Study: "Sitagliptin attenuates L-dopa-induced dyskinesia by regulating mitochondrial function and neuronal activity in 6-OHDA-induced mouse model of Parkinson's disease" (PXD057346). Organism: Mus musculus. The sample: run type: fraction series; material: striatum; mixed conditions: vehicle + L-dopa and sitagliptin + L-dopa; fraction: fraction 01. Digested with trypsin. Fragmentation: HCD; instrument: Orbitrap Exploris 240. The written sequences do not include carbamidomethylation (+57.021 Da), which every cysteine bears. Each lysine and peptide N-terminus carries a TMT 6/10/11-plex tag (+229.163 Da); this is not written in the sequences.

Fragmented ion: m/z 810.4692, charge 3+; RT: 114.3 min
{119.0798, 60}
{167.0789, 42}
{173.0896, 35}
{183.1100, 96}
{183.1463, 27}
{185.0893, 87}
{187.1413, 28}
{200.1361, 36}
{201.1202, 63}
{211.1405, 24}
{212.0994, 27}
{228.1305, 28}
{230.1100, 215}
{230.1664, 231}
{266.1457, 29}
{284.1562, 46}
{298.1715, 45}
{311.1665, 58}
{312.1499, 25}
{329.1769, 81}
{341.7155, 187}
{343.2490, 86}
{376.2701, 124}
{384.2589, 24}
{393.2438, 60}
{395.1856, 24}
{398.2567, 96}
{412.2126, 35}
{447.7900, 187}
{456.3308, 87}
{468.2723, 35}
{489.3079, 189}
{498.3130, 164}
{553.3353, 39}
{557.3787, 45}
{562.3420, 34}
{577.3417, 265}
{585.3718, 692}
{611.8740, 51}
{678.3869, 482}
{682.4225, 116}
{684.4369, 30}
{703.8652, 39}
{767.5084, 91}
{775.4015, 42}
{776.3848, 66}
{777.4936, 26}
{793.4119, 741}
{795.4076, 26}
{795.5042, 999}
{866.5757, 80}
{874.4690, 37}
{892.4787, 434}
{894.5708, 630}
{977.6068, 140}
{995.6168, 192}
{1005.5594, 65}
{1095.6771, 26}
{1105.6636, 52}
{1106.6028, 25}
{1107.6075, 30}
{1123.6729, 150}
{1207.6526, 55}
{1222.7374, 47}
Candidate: LLEPLVTQVTTLVN[Deamidated]TNSK, probability 99%
Modifications: deamidation on N14
Formula: C103[13C]8H191N23[15N]2O34
Calculated monoisotopic mass: 2428.4194 Da
Precursor mass error: -13.8 ppm
Share of listed intensity explained: 81%
Bonds covered: 16 of 17
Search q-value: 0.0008
Measured neutral mass: 2428.386 Da
Labelled peaks: 183.11 int. VT-H2O, 183.15 int. PL-CO, 200.14 int. QV-CO, 201.12 int. VT, 211.14 int. PL, 212.10 int. TQ-H2O, 228.13 int. QV, 230.11 int. TQ, 230.17 tag ion, 311.17 int. VTQ-H2O, 329.18 int. VTQ, 343.25 b_1, 376.27 y_1, 456.33 b_2, 557.38 a_3, 577.34 y_3, 585.37 b_3, 678.39 y_4, 682.42 b_4, 767.51 a_5, 775.40 y_5-H2O, 776.38 y_5-NH3, 777.49 b_5-H2O, 793.41 y_5, 795.50 b_5, 866.58 a_6, 874.47 y_6-H2O, 892.48 y_6, 894.57 b_6, 977.61 b_7-H2O, 995.62 b_7, 1005.56 y_7, 1095.68 a_8, 1105.66 b_8-H2O, 1106.60 y_8, 1107.61 y_8+i, 1123.67 b_8, 1207.65 y_9, 1222.74 b_9